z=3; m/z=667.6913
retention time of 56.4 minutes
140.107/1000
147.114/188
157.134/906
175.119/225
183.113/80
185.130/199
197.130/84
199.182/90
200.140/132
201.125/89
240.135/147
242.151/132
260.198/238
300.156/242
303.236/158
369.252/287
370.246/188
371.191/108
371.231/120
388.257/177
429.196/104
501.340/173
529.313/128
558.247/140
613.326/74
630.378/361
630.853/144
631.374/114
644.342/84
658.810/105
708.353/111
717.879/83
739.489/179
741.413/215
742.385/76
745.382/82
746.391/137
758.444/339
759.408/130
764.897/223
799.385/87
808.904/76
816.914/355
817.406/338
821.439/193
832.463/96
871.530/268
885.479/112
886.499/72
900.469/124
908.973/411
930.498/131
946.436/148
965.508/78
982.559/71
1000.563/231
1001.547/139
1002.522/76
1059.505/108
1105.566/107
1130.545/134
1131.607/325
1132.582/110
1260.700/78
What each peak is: 147.114 [y1 +K] | 260.198 [y2 +L] | 388.257 [y3 +Q] | 501.340 [y4 +I] | 630.378 [y5 +E] | 758.444 [y6 +Q] | 871.530 [y7 +L] | 1000.563 [y8 +E] | 1131.607 [y9 +M] | 759.408 [y12^2+ +EEK] | 816.914 [y13^2+ +D] | 908.973 [y14^2+ +K[+56.0262]] | 965.508 [y15^2+ +L] | 185.130 [b2 +AL] | 369.252 [b3 +K[+56.0262]] | 613.326 [b5 +DE] | 1130.545 [b9] | 370.246 [y3-18] | 371.231 [y3-17] | 741.413 [y6-17] | 982.559 [y8-18] | 900.469 [y14-17^2+] | 157.134 [a2] | 242.151 [LQ internal] | 300.156 [K[+56.0262]D internal]
Proposed sequence: ALK[+56.0262]DEEKMELQEIQLK [probable]
Modifications: propionylation on K3
Theoretical neutral mass: 2000.0500 Da
Mass error: +1.0 ppm
Matched intensity: 51%
Species: Homo sapiens
Neutral mass: 2000.052 Da
Stretches of unproven order: E6-K7

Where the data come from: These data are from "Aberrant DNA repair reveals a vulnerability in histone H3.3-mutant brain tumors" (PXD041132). The analysed material came from Homo sapiens. Sample conditions: strain: U2OS; material: cells (histone gel bands from total extract). The sample was digested using trypsin. The instrument in this experiment was Q Exactive HF; ions were fragmented by HCD.